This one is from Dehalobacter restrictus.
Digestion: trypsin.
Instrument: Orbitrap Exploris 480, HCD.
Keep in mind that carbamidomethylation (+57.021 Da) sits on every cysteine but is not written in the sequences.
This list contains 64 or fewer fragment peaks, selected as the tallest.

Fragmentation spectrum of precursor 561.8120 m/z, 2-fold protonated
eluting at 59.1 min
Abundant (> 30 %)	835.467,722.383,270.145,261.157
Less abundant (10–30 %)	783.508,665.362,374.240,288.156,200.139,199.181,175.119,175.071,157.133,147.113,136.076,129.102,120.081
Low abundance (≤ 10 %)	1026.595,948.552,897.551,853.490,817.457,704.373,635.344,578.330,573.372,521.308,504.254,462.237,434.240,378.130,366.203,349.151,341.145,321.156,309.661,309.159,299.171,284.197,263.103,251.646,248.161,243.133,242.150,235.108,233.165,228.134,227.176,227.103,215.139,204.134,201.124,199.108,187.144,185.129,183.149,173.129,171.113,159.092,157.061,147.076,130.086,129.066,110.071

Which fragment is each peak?
147.113 [y1] | 204.134 [y2] | 261.157 [y3] | 374.240 [y4] | 521.308 [y5] | 578.330 [y6] | 665.362 [y7] | 722.383 [y8] | 835.467 [y9] | 948.552 [y10] | 175.071 [b2] | 288.156 [b3] | 129.102 [y1-H2O] | 130.086 [y1-NH3] | 704.373 [y8-H2O] | 817.457 [y9-H2O] | 157.061 [b2-H2O] | 270.145 [b3-H2O] | 147.076 [a2] | 171.113 [int(IG)] | 173.129 [int(SL-CO)] | 199.181 [int(LI-CO)] | 201.124 [int(SL)] | 227.176 [int(LI)] | 228.134 [int(IGG)] | 284.197 [int(LIG)] | 349.151 [int(GSGF)] | 120.081 [imm. F]

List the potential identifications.
SSLIGSGFIGGK, firm